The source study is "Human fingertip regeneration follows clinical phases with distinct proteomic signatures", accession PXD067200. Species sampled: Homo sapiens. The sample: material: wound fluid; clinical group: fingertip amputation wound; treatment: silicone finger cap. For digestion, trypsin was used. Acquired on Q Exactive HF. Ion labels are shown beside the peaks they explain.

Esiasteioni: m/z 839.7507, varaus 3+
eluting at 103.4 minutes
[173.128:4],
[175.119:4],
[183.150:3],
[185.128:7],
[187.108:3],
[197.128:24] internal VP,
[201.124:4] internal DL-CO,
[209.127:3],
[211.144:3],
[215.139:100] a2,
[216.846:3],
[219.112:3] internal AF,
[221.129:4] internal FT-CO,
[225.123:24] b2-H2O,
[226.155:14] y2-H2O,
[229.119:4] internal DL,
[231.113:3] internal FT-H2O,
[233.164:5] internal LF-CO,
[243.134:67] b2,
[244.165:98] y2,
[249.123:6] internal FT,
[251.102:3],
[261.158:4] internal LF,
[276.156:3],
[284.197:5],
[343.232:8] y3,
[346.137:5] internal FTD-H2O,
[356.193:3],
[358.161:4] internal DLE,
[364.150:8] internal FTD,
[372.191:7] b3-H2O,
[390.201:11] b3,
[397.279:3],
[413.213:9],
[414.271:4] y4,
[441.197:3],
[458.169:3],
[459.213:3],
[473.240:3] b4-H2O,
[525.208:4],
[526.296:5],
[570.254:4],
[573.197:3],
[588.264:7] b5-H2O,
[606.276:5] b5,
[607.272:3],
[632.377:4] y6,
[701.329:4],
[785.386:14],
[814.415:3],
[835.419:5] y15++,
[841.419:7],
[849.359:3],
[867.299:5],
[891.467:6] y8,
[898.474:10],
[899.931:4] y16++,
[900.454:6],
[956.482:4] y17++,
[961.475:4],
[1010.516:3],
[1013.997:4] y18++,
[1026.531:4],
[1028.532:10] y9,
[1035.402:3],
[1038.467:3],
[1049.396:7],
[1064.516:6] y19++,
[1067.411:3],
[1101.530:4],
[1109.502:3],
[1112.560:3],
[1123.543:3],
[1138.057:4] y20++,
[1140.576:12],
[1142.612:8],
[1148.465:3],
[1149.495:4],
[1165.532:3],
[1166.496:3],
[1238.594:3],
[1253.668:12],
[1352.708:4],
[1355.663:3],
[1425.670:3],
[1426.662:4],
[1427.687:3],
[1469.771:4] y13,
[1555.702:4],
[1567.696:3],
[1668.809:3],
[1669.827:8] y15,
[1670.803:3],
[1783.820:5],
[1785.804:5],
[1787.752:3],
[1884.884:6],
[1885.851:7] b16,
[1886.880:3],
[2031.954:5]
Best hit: [Acetyl]-SLFTDLEAENDVLHC[Carbamidomethyl]VAFAVPK, strong, 85%
Formula: C113H173N27O36S; Intensity explained: 63%; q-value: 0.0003; Protein: Alpha-2-macroglobulin (A2M, P01023); Protein positions: 72-93; Species: Homo sapiens